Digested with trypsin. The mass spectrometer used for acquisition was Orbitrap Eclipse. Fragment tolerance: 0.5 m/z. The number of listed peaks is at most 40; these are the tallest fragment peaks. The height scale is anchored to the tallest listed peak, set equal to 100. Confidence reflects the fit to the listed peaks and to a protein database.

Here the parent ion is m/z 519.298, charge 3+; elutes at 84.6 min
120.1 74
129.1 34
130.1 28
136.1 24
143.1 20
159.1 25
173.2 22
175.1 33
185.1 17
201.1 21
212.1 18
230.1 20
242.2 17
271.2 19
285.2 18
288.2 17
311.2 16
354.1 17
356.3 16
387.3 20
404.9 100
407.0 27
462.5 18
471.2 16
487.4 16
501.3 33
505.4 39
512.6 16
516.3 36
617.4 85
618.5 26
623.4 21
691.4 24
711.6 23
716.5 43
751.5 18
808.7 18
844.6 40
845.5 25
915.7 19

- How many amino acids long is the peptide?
  It has 17 residues.

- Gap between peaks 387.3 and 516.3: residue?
  Observed 129.0, residue mass 129.0, matched to glutamate (E).

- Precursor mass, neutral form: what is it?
  M = (m/z − 1.00728) × 3 = 1554.872 Da.

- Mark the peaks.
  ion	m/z
y1 +R	175.1
y2 +L	288.2
y3 +V	387.3
y4 +E	516.3
y5 +T	617.4
y6 +V	716.5
y8 +GA	844.6
y9 +A	915.7
b2 +GA	129.1
b3 +T	230.1
b6 +VAA	471.2
b16 2+	691.4
y2-NH3	271.2
b3-H2O	212.1
b4-H2O	311.2
b8-H2O	623.4
y5 isotope	618.5
y8 isotope	845.5

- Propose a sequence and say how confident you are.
  GATVAAVAAGAVTEVLR
Conf.: almost certain

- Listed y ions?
  y1, y2, y3, y4, y5, y6, y8 and y9.

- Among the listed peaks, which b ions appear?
  b2, b3, b6 and b16.